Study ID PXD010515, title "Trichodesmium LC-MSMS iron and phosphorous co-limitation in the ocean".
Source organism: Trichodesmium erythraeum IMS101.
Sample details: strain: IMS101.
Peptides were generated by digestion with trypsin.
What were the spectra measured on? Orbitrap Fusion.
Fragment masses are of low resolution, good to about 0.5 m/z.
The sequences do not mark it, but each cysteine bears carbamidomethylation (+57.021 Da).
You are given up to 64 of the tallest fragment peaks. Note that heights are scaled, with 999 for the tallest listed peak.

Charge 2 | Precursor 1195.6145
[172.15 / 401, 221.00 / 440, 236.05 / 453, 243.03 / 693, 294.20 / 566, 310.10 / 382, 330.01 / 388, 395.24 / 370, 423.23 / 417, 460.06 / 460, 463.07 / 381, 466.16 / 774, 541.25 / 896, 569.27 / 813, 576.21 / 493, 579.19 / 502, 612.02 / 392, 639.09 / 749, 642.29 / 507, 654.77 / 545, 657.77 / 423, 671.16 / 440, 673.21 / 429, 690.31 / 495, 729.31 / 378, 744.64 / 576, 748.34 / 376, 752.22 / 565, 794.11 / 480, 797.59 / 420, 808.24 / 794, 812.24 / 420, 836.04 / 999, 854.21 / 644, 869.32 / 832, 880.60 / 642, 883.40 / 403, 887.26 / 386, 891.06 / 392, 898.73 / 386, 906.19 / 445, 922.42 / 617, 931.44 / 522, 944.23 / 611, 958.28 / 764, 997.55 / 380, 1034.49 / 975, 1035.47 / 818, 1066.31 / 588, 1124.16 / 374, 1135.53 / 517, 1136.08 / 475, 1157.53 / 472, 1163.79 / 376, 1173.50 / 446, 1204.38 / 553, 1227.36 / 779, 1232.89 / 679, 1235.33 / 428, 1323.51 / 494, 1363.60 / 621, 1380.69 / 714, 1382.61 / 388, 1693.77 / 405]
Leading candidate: LLNQTQNSQDLTPETQLATFK [highly likely]
Calculated mass: 2389.2125 Da | Precursor mass error: +0.8 ppm | Share of listed intensity explained: 18% | Backbone bonds with an ion: 9 of 20 | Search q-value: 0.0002 | Protein match: Orc1-like AAA ATPase domain-containing protein (Tery_0152, Q11A27) | Location: 371-391 | Species: Trichodesmium erythraeum
Interpreted peaks:
ion	m/z
y2	294.20
y3	395.24
y4	466.16
y5	579.19
y7	808.24
y9	1034.49
y10	1135.53
y12	1363.60
b7	812.24
y9 13C	1035.47